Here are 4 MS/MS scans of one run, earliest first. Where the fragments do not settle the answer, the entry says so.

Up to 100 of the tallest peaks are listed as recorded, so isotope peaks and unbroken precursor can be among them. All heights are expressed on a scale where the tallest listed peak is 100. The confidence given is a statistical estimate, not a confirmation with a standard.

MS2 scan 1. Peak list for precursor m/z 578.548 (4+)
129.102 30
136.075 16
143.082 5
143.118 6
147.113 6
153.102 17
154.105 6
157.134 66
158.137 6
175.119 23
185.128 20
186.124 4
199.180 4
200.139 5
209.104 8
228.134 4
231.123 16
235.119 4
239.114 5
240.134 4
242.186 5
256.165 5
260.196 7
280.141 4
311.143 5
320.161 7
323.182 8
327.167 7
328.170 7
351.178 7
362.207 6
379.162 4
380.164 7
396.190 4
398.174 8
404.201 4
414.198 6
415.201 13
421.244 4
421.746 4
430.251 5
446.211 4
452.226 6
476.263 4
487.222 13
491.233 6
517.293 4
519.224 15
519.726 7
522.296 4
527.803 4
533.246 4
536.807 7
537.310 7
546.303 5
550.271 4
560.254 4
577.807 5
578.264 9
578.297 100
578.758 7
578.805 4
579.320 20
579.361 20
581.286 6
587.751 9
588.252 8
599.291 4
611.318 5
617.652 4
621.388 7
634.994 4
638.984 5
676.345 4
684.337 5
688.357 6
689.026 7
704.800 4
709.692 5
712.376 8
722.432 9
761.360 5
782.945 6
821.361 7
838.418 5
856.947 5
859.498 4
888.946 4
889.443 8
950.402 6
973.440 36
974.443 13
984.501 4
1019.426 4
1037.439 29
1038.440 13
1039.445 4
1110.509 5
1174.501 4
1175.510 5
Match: AIAAAHTFLLKHPDDEMM[Oxidation]KR, 45% / AIAAAHTFLLKHPDDEM[Oxidation]MKR, 40%
Positional isomers that this scan does not fully resolve.
Fragment matches for the leading candidate: 175.12: y1; 581.29: y4; 1037.44: y8; 519.22: y8(2+); 1174.50: y9; 587.75: y9(2+); 838.42: y13(2+); 888.95: y14(2+); 709.69: y18(3+); 185.13: b2; 256.17: b3; 761.36: y6-CH4SO; 973.44: y8-CH4SO; 1019.43: y8-H2O; 487.22: y8-CH4SO(2+); 517.29: b6-H2O; 856.95: b16-H2O(2+); 157.13: a2; 280.14: int. AAH; 351.18: int. AAAH; 362.21: int. TFL; 158.14: a2 13C; 519.73: y8(2+) 13C; 588.25: y9(2+) 13C; 889.44: y14(2+) 13C; 974.44: y8-CH4SO 13C; 1038.44: y8 13C; 1039.45: y8 13C2; 1175.51: y9 13C

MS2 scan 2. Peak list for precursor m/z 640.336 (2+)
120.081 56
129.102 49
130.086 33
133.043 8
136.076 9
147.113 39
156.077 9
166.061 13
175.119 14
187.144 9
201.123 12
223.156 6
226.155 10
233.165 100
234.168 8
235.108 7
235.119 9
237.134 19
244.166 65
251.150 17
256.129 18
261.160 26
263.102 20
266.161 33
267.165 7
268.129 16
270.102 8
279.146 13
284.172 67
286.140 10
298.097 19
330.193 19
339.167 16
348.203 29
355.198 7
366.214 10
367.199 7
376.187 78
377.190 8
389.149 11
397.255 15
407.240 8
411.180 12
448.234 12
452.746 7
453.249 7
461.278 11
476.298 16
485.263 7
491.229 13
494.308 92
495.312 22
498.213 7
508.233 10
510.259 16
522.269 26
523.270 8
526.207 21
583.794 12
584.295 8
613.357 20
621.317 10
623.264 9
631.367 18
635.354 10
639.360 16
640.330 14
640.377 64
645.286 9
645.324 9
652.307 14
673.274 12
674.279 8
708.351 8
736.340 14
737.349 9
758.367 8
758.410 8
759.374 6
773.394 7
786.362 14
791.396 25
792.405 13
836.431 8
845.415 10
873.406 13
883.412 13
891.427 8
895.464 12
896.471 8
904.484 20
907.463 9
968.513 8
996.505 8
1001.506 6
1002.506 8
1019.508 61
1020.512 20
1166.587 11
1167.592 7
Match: LFDLC[Carbamidomethyl]HPIHK, 99%
Share of listed intensity explained: 62%
Fragment matches: 147.11: y1; 284.17: y2; 397.26: y3; 494.31: y4; 631.37: y5; 791.40: y6; 904.48: y7; 452.75: y7(2+); 1019.51: y8; 510.26: y8(2+); 1166.59: y9; 583.79: y9(2+); 261.16: b2; 376.19: b3; 786.36: b6; 883.41: b7; 996.51: b8; 129.10: y1-H2O; 130.09: y1-NH3; 266.16: y2-H2O; 476.30: y4-H2O; 1001.51: y8-H2O; 233.17: a2; 758.37: a6; 223.16: int. IH-CO; 235.11: int. FD-CO; 235.12: int. HP; 251.15: int. IH; 263.10: int. FD; 270.10: int. C[Carbamidomethyl]H-CO; 298.10: int. C[Carbamidomethyl]H; 348.20: int. HPI; 389.15: int. DLC[Carbamidomethyl]; 411.18: int. LC[Carbamidomethyl]H; 485.26: int. HPIH; 508.23: int. LC[Carbamidomethyl]HP; 526.21: int. DLC[Carbamidomethyl]H; 120.08: F immonium; 133.04: C(cam) immonium; 234.17: a2 13C; 267.17: y2-H2O 13C; 377.19: b3 13C; 453.25: y7(2+) 13C; 495.31: y4 13C; 584.30: y9(2+) 13C; 759.37: a6 13C; 792.41: y6 13C; 1002.51: y8-H2O 13C; 1020.51: y8 13C; 1167.59: y9 13C

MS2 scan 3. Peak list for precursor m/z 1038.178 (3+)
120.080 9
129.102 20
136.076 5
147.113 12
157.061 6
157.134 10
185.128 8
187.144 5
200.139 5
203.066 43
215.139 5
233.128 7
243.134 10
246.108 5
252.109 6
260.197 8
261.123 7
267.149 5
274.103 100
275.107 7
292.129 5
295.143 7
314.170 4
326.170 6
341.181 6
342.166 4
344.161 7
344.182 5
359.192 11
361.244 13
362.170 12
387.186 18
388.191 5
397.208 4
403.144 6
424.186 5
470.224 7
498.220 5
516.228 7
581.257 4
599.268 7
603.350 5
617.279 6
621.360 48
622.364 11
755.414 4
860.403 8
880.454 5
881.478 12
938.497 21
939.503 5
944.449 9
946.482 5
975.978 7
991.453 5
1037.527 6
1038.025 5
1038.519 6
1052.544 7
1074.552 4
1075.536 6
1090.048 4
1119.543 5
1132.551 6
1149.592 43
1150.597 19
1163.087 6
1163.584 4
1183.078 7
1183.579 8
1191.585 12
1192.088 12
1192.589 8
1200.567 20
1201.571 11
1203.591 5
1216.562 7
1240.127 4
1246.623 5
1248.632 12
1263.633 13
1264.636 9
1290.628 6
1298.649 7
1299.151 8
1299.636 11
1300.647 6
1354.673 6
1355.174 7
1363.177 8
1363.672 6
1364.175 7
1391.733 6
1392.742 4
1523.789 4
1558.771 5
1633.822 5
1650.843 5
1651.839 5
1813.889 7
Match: SDALETLGFLNHYQMKNPNGPYPYTLK at M+1, 90%
Share of listed intensity explained: 74%
Fragment matches: 147.11: y1; 260.20: y2; 361.24: y3; 621.36: y5; 881.48: y7; 938.50: y8; 1052.54: y9; 1149.59: y10; 1263.63: y11; 1391.73: y12; 1650.84: y14; 1813.89: y15; 975.98: y16(2+); 1163.09: y19(2+); 1191.59: y20(2+); 1363.18: y23(2+); 203.07: b2; 274.10: b3; 387.19: b4; 516.23: b5; 617.28: b6; 1298.65: b12; 129.10: y1-H2O; 603.35: y5-H2O; 1246.62: y11-NH3; 1633.82: y14-NH3; 1183.08: y20-NH3(2+); 498.22: b5-H2O; 599.27: b6-H2O; 246.11: a3; 359.19: a4; 157.13: int. AL-CO; 185.13: int. AL; 187.14: int. TL-CO; 215.14: int. TL; 233.13: int. PY-CO; 243.13: int. LE; 252.11: int. NH; 261.12: int. PY; 292.13: int. YQ; 314.17: int. ALE; 326.17: int. LET-H2O; 344.16: int. PYT-H2O; 344.18: int. LET; 362.17: int. PYT; 424.19: int. YPY; 120.08: F immonium; 136.08: Y immonium; 275.11: b3 13C; 388.19: b4 13C; 622.36: y5 13C; 939.50: y8 13C; 1150.60: y10 13C; 1163.58: y19(2+) 13C; 1183.58: y20-NH3(2+) 13C; 1192.09: y20(2+) 13C; 1192.59: y20(2+) 13C2; 1264.64: y11 13C; 1363.67: y23(2+) 13C; 1364.18: y23(2+) 13C2; 1392.74: y12 13C; 1651.84: y14 13C

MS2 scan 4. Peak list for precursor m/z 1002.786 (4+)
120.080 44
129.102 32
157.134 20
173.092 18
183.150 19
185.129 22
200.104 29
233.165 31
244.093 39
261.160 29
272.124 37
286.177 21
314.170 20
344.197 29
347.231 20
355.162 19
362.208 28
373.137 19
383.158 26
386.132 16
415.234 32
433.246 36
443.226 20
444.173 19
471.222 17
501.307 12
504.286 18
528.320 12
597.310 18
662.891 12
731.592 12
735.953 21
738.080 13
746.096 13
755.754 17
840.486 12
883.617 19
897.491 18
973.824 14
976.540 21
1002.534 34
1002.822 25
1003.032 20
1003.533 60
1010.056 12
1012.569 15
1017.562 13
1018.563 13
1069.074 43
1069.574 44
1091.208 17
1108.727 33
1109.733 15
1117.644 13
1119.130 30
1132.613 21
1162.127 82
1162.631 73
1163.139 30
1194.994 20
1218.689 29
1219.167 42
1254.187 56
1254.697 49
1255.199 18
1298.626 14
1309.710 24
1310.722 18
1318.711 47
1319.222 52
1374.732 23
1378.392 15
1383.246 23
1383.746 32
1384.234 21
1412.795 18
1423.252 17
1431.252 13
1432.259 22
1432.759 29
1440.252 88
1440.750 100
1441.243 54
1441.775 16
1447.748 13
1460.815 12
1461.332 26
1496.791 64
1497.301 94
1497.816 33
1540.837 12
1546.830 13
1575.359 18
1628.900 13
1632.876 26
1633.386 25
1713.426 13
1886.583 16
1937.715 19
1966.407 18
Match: FLTALAQDGVINEEALSVTELDRVYGGLTTKVQESLK, 99%
Share of listed intensity explained: 55%
Fragment matches: 347.23: y3; 897.49: y16(2+); 1018.56: y18(2+); 1069.07: y19(2+); 1162.13: y21(2+); 1218.69: y22(2+); 1254.19: y23(2+); 1318.71: y24(2+); 1383.25: y25(2+); 1440.25: y26(2+); 1496.79: y27(2+); 261.16: b2; 362.21: b3; 433.25: b4; 1374.73: b25(2+); 129.10: y1-H2O; 1010.06: y18-NH3(2+); 1309.71: y24-H2O(2+); 1431.25: y26-H2O(2+); 344.20: b3-H2O; 415.23: b4-H2O; 528.32: b5-H2O; 233.17: a2; 272.12: int. DGV; 286.18: int. LTA; 314.17: int. EAL; 373.14: int. NEE; 444.17: int. NEEA; 120.08: F immonium; 1069.57: y19(2+) 13C; 1162.63: y21(2+) 13C; 1163.14: y21(2+) 13C2; 1254.70: y23(2+) 13C; 1255.20: y23(2+) 13C2; 1319.22: y24(2+) 13C; 1383.75: y25(2+) 13C; 1440.75: y26(2+) 13C; 1441.24: y26(2+) 13C2; 1497.30: y27(2+) 13C

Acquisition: Biological source: Homo sapiens. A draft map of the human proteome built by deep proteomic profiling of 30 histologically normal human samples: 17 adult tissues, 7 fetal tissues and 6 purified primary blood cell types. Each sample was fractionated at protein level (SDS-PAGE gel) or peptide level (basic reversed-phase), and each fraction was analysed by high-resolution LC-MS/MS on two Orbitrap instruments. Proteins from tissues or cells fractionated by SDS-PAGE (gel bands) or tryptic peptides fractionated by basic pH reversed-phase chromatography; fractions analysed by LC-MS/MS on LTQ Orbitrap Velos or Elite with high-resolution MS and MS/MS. Conditions of this sample: clinical group: histologically normal; time: fetal; material: ovary; extract: basic reversed-phase peptide fractionation; method: basic reversed-phase fractionation, LTQ Orbitrap Elite; fraction: 02. The sample was digested using trypsin. Fragmentation was carried out by HCD.